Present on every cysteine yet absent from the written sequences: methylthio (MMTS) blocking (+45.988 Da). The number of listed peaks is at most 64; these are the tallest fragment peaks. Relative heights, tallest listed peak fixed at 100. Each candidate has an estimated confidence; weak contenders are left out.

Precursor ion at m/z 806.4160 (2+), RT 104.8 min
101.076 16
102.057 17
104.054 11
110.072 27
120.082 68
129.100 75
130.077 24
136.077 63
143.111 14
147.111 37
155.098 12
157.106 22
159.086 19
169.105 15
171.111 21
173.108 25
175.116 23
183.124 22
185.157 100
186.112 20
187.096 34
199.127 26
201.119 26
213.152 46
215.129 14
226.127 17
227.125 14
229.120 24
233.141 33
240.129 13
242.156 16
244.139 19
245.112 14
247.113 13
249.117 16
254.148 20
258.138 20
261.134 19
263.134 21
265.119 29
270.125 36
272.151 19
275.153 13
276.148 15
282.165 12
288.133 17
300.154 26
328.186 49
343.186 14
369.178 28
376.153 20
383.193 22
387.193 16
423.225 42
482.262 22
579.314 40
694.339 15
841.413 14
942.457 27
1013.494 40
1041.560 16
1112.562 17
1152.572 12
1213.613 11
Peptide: VLDATVATFDGVFEK
Confidence: high, 99%
Molecular formula: C74H114N16O24 | Calculated monoisotopic mass: 1610.8192 Da | Precursor mass error: -1.1 ppm | Share of listed intensity explained: 25% | Bonds covered: 10 of 14 | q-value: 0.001 | Measured neutral mass: 1610.817 Da | Residues the ladder does not order: V1-D3, G11-V12, F13-E14
Marked peaks: immonium F (120.082); b3 (328.186); y3 (423.225); y9 (1013.494); y5 (579.314); y1 (147.111); y8 (942.457); LDA internal (300.154); b5-H2O (482.262); y10 (1112.562); y6 (694.339); y7 (841.413); y11 (1213.613)

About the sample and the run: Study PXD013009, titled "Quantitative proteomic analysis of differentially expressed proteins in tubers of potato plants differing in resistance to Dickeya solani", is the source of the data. Species: Solanum tuberosum. Lyophilized tuber tissue solubilized in ammonium bicarbonate/SDS, acetone precipitated, Lys-C and trypsin digested; nanoACQUITY BEH C18 nano-LC (5-35% acetonitrile, 180 min) coupled to Q Exactive, data-dependent MS/MS. Recorded for this sample: material: tuber tissue. Proteins were cut into peptides with trypsin. Instrument used: Q Exactive.